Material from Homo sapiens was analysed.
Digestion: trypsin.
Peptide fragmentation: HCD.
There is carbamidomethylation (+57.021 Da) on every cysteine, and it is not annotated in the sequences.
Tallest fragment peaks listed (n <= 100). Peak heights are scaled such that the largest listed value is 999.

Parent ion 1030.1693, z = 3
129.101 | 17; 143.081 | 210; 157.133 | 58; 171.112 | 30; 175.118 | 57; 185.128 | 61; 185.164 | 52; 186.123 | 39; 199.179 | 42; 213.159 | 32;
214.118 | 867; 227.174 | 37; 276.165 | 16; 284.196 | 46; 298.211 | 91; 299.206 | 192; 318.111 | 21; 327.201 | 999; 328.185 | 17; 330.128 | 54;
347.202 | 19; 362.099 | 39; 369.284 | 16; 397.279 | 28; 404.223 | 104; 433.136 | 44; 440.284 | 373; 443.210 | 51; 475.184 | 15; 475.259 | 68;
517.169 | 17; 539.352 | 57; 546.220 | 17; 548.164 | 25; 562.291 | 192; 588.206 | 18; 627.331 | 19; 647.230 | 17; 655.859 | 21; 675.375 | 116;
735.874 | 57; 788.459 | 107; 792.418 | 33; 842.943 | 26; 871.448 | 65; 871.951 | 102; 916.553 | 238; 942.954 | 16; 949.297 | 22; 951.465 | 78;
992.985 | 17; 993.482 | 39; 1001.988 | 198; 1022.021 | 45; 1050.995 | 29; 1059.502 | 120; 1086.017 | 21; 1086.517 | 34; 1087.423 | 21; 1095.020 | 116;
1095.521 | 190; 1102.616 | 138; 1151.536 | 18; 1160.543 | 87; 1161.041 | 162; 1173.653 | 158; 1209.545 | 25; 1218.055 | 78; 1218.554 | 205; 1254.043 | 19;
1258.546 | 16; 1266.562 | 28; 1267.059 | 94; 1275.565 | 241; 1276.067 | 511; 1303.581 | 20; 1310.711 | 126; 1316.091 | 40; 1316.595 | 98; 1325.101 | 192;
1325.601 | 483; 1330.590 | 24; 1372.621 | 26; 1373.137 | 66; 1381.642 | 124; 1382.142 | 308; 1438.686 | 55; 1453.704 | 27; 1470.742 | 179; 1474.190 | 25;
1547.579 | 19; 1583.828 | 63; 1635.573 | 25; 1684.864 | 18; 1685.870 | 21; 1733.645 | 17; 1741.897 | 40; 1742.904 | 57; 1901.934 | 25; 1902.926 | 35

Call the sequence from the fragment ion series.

The precursor's neutral mass is 3087.486 Da, given m/z 1030.1693 and charge 3+.

For the y series, read from the C-terminus and start from water plus a proton (19.018):
y1 175.118: +156.100 = R
y2 276.165: +101.047 = T
y3 347.202: +71.037 = A
y4 404.223: +57.021 = G
y5 475.259: +71.036 = A
y6 562.291: +87.032 = S
y7 675.375: +113.084 = L/I
y8 788.459: +113.084 = L/I
y9 916.553: +128.094 = K
y ion 1102.616: +186.063 = a gap that may be W, or A + D, or E + G (this step gives no order)
y ion 1173.653: +71.037 = A
y ion 1310.711: +137.058 = H
y ion 1470.742: +160.031 = C(+57.02)
y ion 1583.828: +113.086 = L/I
y ion 1684.864: +101.036 = T
y ion 1741.897: +57.033 = G
y ion 1901.934: +160.037 = C(+57.02)
How far from the last y ion to MH+? 1186.56 = a stretch that the mass alone does not identify

b ions: N-terminus first, starting mass one proton (1.007):
b ion 143.081: +142.074 = possibly A + A
b ion 214.118: +71.037 = A
b ion 327.201: +113.083 = L/I
b ion 440.284: +113.083 = L/I
b ion 539.352: +99.068 = V
b ion 1086.517: +547.165 = a stretch that the mass alone does not identify

The complement of y 1901.934 lies 101.05 from b 1086.517: T

Combined: {142.074}ALLV{547.165}TCGTLCHA{186.063}KLLSAGATR. These steps give only the mass of each gap. Mass does not tell L from I, so L stands for either.

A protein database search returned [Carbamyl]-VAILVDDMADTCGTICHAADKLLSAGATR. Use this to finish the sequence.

142.074 Da is [Carbamyl]-V, whose residues add up to 142.074.
547.165 Da is DDMAD, whose residues add up to 547.158.
186.063 Da is AD, whose residues add up to 186.064.
Peptide mass: 3087.479 Da (calculated).

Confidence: 99%
Fragment annotation: b1 = 143.081, int AI-CO = 157.133, y1 = 175.118, int AI = 185.128, int LV-CO = 185.164, a2 = 186.123, int IL-CO = 199.179, int LV = 213.159, b2 = 214.118, int IL = 227.174, y2 = 276.165, int AIL = 298.211, a3 = 299.206, int DMA = 318.111, b3 = 327.201, int LVD = 328.185, int VDD = 330.128, y3 = 347.202, int DDM = 362.099, int AILV = 397.279, y4 = 404.223, int DDMA = 433.136, b4 = 440.284, int LVDD = 443.210, y5 = 475.259, b5 = 539.352, y6 = 562.291, y13++ = 655.859, y7 = 675.375, y14++ = 735.874, y8 = 788.459, y15++ = 792.418, y16++ = 842.943, y17++ = 871.448, y17++ 13C = 871.951, y9 = 916.553, y18-NH3++ = 942.954, y18++ = 951.465, y19-H2O++ = 992.985, y19-NH3++ = 993.482, y19++ = 1001.988, y20-NH3++ = 1050.995, y20++ = 1059.502, y21-H2O++ = 1086.017, b10 = 1086.517, y21++ = 1095.020, y21++ 13C = 1095.521, y11 = 1102.616, y22-H2O++ = 1151.536, y22++ = 1160.543, y22++ 13C = 1161.041, y12 = 1173.653, y23-NH3++ = 1209.545, y23++ = 1218.055, y23++ 13C = 1218.554, y24-H2O++ = 1266.562, y24-NH3++ = 1267.059, y24++ = 1275.565, y24++ 13C = 1276.067, y13 = 1310.711, y25-H2O++ = 1316.091, y25-NH3++ = 1316.595, y25++ = 1325.101, y25++ 13C = 1325.601, y26-NH3++ = 1373.137, y26++ = 1381.642, y26++ 13C = 1382.142, y14-NH3 = 1453.704, y14 = 1470.742, y15 = 1583.828, y16 = 1684.864, y16 13C = 1685.870, y17 = 1741.897, y17 13C = 1742.904, y18 = 1901.934, y18 13C = 1902.926